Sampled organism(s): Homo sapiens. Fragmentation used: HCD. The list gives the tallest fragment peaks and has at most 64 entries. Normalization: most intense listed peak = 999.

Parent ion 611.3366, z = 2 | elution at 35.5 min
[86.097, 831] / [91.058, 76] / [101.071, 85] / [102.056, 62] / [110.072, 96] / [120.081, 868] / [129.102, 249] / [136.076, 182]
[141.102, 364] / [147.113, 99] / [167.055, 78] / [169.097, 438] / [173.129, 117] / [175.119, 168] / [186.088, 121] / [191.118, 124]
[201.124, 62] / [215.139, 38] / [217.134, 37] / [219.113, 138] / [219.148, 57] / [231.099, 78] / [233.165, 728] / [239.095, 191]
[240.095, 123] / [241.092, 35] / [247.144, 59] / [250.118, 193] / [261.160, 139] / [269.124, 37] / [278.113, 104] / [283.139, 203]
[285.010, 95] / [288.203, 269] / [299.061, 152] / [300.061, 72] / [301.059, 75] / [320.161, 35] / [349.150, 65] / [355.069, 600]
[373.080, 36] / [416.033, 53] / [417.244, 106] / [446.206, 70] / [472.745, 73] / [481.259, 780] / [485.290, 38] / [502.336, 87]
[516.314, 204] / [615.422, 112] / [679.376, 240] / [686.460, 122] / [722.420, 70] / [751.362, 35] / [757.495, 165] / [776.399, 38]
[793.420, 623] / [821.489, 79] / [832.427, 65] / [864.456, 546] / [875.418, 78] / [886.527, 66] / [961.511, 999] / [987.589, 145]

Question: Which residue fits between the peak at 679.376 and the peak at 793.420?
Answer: For a gap of 114.044, the match is asparagine (N), with residue mass 114.043.

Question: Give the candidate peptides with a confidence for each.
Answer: LFPANYVELR (secure, 99%)

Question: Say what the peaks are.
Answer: 86.097 is immonium L/I; 102.056 is immonium E; 120.081 is immonium F; 136.076 is immonium Y; 141.102 is int. PA-CO; 169.097 is int. PA; 175.119 is y(1); 186.088 is int. AN; 233.165 is a(2); 250.118 is int. NY-CO; 261.160 is b(2); 278.113 is int. NY; 283.139 is int. PAN; 288.203 is y(2); 349.150 is int. ANY; 417.244 is y(3); 446.206 is int. PANY; 472.745 is y(8)-NH3++; 481.259 is y(8)++; 516.314 is y(4); 679.376 is y(5); 776.399 is y(6)-NH3; 793.420 is y(6); 864.456 is y(7); 961.511 is y(8)

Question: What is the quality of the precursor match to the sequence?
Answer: Calculated m/z 611.3350 implies an error of +2.7 ppm.